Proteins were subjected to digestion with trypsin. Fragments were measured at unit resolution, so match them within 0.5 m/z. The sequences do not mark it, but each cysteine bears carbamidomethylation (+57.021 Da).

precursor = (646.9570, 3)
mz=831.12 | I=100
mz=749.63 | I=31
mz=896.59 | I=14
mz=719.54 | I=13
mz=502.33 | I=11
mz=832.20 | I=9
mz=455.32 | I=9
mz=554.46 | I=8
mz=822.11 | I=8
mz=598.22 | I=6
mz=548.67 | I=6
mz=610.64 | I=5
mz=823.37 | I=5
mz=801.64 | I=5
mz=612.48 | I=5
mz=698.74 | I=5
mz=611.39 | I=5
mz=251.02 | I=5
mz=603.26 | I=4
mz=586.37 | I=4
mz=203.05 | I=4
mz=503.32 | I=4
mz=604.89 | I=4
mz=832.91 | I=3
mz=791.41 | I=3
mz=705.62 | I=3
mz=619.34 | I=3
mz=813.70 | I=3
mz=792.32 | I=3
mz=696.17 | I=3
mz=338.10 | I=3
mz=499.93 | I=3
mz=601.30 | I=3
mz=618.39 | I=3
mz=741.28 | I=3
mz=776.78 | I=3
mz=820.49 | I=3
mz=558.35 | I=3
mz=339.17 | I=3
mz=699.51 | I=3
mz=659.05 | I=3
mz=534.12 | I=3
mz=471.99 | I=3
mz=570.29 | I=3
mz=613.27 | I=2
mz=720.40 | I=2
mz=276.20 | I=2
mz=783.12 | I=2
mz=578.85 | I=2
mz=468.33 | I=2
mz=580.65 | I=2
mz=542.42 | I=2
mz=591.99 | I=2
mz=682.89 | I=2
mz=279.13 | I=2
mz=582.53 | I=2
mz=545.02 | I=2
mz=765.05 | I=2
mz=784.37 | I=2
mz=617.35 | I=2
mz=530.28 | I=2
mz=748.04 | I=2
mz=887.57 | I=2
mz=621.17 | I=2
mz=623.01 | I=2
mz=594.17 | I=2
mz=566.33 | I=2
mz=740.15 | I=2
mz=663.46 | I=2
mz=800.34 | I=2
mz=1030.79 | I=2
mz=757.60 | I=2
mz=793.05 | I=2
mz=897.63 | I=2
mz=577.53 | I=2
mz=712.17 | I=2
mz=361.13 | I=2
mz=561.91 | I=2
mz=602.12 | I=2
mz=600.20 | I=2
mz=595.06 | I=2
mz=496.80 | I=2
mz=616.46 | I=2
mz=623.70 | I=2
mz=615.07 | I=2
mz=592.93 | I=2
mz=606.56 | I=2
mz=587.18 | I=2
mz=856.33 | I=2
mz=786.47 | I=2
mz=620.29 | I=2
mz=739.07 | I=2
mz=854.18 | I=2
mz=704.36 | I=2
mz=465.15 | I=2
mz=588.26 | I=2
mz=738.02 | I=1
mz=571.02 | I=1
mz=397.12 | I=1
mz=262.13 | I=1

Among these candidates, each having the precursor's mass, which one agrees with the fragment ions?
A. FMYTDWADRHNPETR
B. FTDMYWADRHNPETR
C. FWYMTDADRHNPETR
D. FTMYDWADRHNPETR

The answer is FMYTDWADRHNPETR, option A. Matched b and y fragment ions: 15 for A, 11 for B, 12 for C and 12 for D.

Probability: 99%
Peak identities:
831.12 y13²⁺
749.63 y12²⁺
896.59 y14²⁺
719.54 b11²⁺
502.33 y4
455.32 y7²⁺
554.46 y13³⁺
503.32 y4+i
276.20 y2
279.13 b2